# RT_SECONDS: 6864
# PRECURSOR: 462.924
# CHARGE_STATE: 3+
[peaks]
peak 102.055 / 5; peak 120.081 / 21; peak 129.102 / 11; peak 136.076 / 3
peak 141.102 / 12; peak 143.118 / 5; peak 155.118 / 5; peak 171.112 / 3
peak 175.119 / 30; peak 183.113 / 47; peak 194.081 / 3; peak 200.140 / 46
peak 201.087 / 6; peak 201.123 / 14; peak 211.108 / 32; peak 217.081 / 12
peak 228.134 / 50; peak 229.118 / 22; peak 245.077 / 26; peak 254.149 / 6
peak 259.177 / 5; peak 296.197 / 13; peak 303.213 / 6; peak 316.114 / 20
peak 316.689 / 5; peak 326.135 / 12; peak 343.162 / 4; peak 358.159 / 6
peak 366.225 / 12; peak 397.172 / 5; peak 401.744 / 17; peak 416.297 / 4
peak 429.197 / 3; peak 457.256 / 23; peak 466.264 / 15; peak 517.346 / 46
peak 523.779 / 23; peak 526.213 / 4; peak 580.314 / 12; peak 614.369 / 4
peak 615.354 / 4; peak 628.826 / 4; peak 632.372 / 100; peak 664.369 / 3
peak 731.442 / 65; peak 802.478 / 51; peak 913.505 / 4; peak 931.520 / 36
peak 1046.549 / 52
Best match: LNLDEAVDTLKR (99%)
Modifications: none
Elemental formula: C59H103N17O21
Monoisotopic mass: 1385.7514 Da
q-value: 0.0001
Precursor neutral mass: 1385.750 Da
Stretches of unproven order: L1-N2
Matched peaks: 632.372 = y5, 731.442 = y6, 1046.549 = y9, 802.478 = y7, 228.134 = b2, 517.346 = y4, 200.140 = a2, 931.520 = y8, 211.108 = b2-17, 175.119 = y1, 245.077 = int DE, 523.779 = y9^2, 229.118 = int LD, 316.114 = int DEA, 401.744 = y7^2, 466.264 = y8^2, 201.123 = int LD-28, 217.081 = int DT, 580.314 = y10^2, 366.225 = y6^2, 358.159 = int LDE, 303.213 = y2, 201.087 = int EA, 143.118 = int AV-28, 316.689 = y5^2, 102.055 = Imm-E, 259.177 = y4^2, 913.505 = y8-18, 343.162 = int NLD, 416.297 = y3, 628.826 = y11-17^2, 429.197 = int LDEA, 171.112 = int AV

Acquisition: Proteins were subjected to digestion with trypsin. The experiment used Q Exactive as its mass spectrometer.